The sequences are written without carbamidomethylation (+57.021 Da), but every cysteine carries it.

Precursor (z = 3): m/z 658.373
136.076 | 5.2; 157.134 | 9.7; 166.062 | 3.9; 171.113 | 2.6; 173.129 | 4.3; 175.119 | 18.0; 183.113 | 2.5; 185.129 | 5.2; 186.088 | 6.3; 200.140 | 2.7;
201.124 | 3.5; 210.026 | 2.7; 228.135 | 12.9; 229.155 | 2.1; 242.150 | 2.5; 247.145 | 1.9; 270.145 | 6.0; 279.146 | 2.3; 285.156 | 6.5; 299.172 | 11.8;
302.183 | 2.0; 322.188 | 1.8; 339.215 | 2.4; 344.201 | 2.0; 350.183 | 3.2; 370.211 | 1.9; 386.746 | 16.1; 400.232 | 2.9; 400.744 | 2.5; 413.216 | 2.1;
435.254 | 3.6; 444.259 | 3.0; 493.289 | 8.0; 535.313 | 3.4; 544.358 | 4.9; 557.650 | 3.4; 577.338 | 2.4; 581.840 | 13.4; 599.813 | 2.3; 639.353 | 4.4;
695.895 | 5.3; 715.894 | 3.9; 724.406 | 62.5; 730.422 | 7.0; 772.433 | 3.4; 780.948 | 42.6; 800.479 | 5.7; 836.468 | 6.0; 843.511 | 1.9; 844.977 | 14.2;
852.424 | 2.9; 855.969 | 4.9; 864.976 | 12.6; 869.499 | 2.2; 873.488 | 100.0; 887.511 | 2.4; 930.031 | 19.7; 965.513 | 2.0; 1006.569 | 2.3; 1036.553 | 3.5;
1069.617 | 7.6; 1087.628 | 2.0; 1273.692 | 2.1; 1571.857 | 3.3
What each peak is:
ion	m/z
y15(2+)	873.488
y12(2+)	724.406
y13(2+)	780.948
y16(2+)	930.031
y1	175.119
y14(2+)	844.977
y9(2+)	581.840
b2	228.135
y15-NH3(2+)	864.976
int. IGQ	299.172
y6	730.422
b3	285.156
int. GQ	186.088
y14-NH3(2+)	836.468
y11(2+)	695.895
imm(Y)	136.076
y4	544.358
y10(2+)	639.353
y12-NH3(2+)	715.894
y13-NH3(2+)	772.433
a2	200.140
int. IG	171.113
int. QI	242.150
y8	1006.569
b4	413.216
y7	843.511
Assignment: [Carbamyl]-AIGQIGLDRYLGEQIKR (fairly confident, 85%)
Elemental formula: C86H145N27O26
Monoisotopic mass: 1972.0854 Da
Matched intensity: 72%
Organism: Candidatus Nitrospira
Order taken from the database: G12-E13, Q14-K16

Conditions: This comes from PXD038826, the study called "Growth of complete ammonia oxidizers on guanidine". The sample was obtained from Candidatus Nitrospira inopinata. For digestion, trypsin was used. Instrument: Q Exactive HF (fragmentation by HCD).